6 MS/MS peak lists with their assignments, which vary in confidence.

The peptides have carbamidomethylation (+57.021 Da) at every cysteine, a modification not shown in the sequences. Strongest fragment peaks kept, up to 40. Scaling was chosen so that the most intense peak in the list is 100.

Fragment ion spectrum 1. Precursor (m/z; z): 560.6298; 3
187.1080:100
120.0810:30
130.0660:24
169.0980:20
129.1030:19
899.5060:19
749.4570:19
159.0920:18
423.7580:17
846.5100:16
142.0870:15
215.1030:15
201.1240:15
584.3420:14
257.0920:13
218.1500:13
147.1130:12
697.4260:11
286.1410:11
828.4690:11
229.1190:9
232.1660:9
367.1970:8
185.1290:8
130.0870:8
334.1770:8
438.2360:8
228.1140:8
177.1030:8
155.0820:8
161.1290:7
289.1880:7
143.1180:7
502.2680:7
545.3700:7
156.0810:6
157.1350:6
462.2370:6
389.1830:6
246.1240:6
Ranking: unknown

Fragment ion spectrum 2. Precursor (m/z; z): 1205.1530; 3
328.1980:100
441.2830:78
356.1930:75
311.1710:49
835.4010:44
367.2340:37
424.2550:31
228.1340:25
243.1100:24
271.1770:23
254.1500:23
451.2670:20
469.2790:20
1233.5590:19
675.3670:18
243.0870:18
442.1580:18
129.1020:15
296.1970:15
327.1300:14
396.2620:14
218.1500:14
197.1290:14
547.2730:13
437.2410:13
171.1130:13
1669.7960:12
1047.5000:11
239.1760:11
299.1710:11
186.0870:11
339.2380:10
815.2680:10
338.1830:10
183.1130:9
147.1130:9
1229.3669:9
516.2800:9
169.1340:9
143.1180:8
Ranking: not identified

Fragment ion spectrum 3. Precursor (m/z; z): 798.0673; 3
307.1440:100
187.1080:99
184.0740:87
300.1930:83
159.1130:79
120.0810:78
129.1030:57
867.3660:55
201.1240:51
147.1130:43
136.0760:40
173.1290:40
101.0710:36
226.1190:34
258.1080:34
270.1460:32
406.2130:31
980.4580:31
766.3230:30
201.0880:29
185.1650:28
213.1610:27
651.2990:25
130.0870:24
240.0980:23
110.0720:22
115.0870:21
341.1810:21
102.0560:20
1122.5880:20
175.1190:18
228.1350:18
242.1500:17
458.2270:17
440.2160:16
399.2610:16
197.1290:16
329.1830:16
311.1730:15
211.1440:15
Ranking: unidentified

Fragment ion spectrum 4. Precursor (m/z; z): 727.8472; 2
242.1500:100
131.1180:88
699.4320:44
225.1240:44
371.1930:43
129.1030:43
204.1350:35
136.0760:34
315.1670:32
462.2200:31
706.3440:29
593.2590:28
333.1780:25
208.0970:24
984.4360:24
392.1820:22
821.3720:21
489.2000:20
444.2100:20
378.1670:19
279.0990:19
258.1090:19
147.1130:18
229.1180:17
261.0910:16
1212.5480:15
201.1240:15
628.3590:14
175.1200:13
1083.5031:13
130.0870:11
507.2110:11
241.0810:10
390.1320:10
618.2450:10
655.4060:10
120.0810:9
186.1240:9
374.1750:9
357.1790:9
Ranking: none found

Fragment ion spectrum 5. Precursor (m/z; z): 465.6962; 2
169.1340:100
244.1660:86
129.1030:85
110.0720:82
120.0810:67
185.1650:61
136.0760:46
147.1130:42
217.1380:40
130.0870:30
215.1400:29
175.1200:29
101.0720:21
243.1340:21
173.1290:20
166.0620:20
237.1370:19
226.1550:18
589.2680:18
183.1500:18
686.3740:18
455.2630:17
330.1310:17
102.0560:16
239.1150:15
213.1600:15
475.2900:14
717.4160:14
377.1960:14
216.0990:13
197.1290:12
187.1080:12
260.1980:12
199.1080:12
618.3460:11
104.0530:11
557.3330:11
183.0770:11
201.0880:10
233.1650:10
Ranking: no confident match

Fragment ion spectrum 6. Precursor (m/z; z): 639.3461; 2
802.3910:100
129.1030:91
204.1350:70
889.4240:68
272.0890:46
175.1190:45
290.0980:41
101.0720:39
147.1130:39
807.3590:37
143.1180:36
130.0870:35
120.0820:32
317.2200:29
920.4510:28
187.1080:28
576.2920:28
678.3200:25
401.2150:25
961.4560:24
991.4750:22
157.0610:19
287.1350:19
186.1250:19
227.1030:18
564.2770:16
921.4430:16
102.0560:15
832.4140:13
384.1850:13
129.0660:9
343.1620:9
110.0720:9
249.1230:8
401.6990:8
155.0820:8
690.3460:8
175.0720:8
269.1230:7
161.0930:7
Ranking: no peptide assigned

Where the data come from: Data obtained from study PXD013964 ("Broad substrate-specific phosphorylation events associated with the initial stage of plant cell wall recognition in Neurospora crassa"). The sample derives from Neurospora crassa. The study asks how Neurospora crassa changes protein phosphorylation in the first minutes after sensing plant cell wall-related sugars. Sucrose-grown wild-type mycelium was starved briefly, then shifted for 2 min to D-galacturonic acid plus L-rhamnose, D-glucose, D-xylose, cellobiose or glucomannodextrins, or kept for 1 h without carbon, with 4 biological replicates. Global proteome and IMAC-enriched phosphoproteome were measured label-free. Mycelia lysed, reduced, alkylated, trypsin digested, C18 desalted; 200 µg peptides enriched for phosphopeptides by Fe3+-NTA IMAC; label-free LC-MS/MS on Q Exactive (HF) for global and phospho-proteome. Proteins were cut into peptides with trypsin.